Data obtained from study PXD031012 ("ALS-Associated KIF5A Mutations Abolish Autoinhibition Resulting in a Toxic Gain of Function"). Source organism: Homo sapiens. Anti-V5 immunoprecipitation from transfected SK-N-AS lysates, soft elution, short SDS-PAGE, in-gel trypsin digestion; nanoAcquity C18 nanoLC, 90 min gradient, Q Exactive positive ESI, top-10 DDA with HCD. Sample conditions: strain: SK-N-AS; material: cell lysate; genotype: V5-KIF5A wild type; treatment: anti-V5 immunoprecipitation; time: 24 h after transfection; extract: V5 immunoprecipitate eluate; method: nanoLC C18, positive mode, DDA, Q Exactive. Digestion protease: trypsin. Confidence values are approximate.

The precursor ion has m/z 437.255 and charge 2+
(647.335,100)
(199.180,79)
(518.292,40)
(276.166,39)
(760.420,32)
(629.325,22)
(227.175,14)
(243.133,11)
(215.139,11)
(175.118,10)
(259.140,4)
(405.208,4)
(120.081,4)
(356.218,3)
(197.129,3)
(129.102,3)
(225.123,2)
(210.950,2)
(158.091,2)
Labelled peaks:
175.12  y1 +R
276.17  y2 +T
405.21  y3 +E
518.29  y4 +L
647.34  y5 +E
760.42  y6 +L
227.18  b2 +LL
356.22  b3 +E
158.09  y1-NH3
259.14  y2-NH3
629.33  y5-H2O
199.18  a2
215.14  LE-CO internal
225.12  LE-H2O internal
243.13  LE internal
Candidate: LLELETR
P(correct): 99%
Alternative assignments: none found
Formula: C38H68N10O13
Calculated mass: 872.4967 Da
Bond coverage: 6 of 6
Residues the ladder does not order: none